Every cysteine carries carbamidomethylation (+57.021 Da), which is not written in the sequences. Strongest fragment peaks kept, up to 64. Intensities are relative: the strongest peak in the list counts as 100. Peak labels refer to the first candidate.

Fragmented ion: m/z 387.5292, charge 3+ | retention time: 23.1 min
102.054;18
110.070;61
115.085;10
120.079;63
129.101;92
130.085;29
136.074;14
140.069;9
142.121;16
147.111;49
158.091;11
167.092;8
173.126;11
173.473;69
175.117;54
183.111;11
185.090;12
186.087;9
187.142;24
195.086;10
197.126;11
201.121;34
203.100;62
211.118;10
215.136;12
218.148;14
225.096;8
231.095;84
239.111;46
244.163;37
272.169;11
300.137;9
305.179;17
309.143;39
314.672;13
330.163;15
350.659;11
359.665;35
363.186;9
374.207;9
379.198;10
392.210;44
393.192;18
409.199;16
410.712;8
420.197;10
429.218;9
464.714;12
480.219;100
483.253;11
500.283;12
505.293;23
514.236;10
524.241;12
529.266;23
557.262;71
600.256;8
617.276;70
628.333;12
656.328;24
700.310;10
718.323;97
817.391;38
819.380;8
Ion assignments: 175.117 y1 +R; 393.192 y3 +SM; 480.219 y4 +S; 617.276 y5 +H; 309.143 y5^2; 718.323 y6 +T; 359.665 y6^2; 817.391 y7 +V; 409.199 y7^2; 524.241 y9^2 +TE; 215.136 b2 +IT; 158.091 y1-17; 600.256 y5-17; 300.137 y5-18^2; 700.310 y6-18; 350.659 y6-18^2; 464.714 y8-18^2; 197.126 b2-18; 187.142 a2; 330.163 internal TEV; 102.054 imm E; 110.070 imm H
Plausible peptides:
1) ITEVTHSSMR	high, 99%
Molecular formula: C47H81N15O17S; Error: +0.2 ppm; Matched intensity: 40%; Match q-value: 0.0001; Residues whose order the peaks leave open: S8-M9
Likely also present: AAREEVLSSAK (3+), giving 147.111 y1; 218.148 y2; 305.179 y3; 392.210 y4; 505.293 y5; 557.262 b5; 656.328 b6

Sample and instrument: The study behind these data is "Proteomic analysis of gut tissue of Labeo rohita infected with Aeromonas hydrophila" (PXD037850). The sample was obtained from Labeo rohita. Protease: trypsin. Acquisition details: instrument Orbitrap Fusion, fragmentation HCD.